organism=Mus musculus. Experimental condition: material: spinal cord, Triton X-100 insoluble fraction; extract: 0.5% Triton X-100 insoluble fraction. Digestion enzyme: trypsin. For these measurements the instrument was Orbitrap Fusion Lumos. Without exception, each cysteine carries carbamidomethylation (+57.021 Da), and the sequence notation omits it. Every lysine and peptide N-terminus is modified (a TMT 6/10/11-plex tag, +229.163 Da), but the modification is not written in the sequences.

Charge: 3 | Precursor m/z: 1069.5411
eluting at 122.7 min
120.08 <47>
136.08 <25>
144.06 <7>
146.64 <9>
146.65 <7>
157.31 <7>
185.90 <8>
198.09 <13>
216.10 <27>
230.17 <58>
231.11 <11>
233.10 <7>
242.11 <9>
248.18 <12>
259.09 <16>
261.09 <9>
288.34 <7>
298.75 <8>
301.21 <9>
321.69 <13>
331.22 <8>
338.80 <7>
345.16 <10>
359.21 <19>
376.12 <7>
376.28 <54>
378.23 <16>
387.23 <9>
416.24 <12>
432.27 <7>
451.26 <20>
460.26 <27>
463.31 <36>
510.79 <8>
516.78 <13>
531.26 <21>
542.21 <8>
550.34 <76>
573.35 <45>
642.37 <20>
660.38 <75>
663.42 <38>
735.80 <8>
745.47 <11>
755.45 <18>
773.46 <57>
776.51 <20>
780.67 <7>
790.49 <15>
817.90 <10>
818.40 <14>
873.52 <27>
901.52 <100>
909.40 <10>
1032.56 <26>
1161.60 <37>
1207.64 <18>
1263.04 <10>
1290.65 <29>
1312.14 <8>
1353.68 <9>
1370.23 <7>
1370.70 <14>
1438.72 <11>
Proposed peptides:
#1 ETISLQMEEFNTAIYSNDDLLSSK: 0.90
Chemical formula: C134[13C]8H226N30[15N]2O49S | Calculated monoisotopic mass: 3205.6106 Da | Precursor error: -2.9 ppm | Neutral mass: 3205.601 Da | Order not fixed by the main ion series: F10-I14, S16-D19
Marked peaks:
mz,ion
120.08,imm(F)
136.08,imm(Y)
198.09,internal NT-H2O
216.10,internal NT
230.17,cleaved tag
233.10,internal ME-CO
259.09,internal EE
261.09,internal ME
331.22,a1
359.21,b1
376.28,y1
432.27,a2
460.26,b2
463.31,y2
550.34,y3
573.35,b3
642.37,b4-H2O
660.38,b4
663.42,y4
745.47,a5
755.45,b5-H2O
773.46,b5
776.51,y5
873.52,y6-H2O
901.52,b6
1032.56,b7
1161.60,b8
1207.64,y9
1290.65,b9
1353.68,y10-NH3
1370.70,y10